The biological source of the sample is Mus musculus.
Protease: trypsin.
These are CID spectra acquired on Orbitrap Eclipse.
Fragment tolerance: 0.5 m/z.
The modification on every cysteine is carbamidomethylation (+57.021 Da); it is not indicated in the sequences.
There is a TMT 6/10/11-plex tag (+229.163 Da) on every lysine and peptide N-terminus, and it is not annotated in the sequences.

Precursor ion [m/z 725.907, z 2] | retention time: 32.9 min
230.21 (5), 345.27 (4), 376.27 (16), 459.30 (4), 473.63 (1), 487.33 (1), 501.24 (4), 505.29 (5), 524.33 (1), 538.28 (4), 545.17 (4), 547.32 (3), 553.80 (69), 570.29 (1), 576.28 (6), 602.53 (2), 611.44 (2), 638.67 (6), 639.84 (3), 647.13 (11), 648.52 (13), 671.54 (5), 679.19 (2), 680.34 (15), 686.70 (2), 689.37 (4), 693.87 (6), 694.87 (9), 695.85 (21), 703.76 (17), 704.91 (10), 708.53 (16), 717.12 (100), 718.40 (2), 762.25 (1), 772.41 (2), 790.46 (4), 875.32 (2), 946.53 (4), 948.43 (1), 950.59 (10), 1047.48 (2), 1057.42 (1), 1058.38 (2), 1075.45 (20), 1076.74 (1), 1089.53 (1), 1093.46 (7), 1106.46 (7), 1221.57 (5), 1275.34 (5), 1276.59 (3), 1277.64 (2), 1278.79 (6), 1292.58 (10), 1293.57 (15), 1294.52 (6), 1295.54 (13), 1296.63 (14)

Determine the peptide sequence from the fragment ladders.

The precursor sits at m/z 725.907 with charge 2+, so the neutral mass is 1449.799 Da.

y-ion series, C-terminus onward, starting at 19.018 (water plus a proton):
y1 376.27: +357.25 = K(+229.16)
y2 505.29: +129.02 = E
y3 576.28: +70.99 = A
y4 689.37: +113.09 = L/I
y5 790.46: +101.09 = T
y6 950.59: +160.13 = C(+57.02)
y7 1106.46: +155.87 = R
What is left from the last y ion to MH+: 344.35 = D with the terminal +229.16

b series from the N-terminal end, starting value H+ (1.007):
b2 501.24: +500.23 = maybe D + R, after taking off the terminal +229.16; order not shown
b4 762.25: +261.01 = maybe C(+57.02) + T, or F + N, or M(+15.99) + N; order not shown
b5 875.32: +113.07 = L/I
b6 946.53: +71.21 = A
b7 1075.45: +128.92 = E
Last b ion to whole peptide (MH+, less water): 357.35 = K(+229.16)

For the matched peptide, DRCTLAEK, the calculated mass is 1449.802 Da. The steps do not tell L from I, so the letters chosen there are not shown by the ladders.

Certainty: near certain, 99%
Interpreted peaks:
ion	m/z
y1	376.27
y2	505.29
y3	576.28
y4	689.37
y5	790.46
y6	950.59
y7	1106.46
y7 2+	553.80
b2	501.24
b4	762.25
b5	875.32
b6	946.53
b7	1075.45
y4-H2O	671.54
y5-H2O	772.41
b7-H2O	1057.42
prec-H2O 2+	717.12